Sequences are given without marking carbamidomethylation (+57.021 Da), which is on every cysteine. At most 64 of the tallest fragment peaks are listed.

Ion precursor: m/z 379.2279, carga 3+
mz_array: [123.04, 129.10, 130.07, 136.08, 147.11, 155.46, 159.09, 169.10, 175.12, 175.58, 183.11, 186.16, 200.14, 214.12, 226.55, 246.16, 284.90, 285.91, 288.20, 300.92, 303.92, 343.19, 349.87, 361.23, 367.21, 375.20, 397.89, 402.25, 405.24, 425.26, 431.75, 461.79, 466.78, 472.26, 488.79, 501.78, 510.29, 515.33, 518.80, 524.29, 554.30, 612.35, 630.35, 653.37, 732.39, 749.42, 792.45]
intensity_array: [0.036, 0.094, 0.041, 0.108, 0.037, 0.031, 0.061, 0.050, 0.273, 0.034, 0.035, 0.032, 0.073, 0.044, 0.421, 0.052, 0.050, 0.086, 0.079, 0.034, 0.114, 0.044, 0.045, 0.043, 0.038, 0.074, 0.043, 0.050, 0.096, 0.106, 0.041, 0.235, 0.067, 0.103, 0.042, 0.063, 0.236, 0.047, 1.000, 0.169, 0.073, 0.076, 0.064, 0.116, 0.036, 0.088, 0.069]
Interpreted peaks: y1 +R (175.12) | y2 +I (288.20) | y3 +H (425.26) | y4 +E (554.30) | y5 +V (653.37) | y6^2 +R (405.24) | y7^2 +I (461.79) | y8^2 +N (518.80) | b2 +VN (214.12) | y6-17 (792.45) | y8-17^2 (510.29)
Best candidate: VNIRVEHIR, probability 99%
Modified residues: none; Formula: C49H86N18O13; Calculated mass: 1134.6622 Da; Mass error: -0.3 ppm; Explained intensity: 48%; Neutral mass: 1134.662 Da

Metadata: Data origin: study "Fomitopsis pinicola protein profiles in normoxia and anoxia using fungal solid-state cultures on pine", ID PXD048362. Species of origin: Fomitopsis pinicola. Proteolysis was carried out with trypsin. The data come from Orbitrap Exploris 480.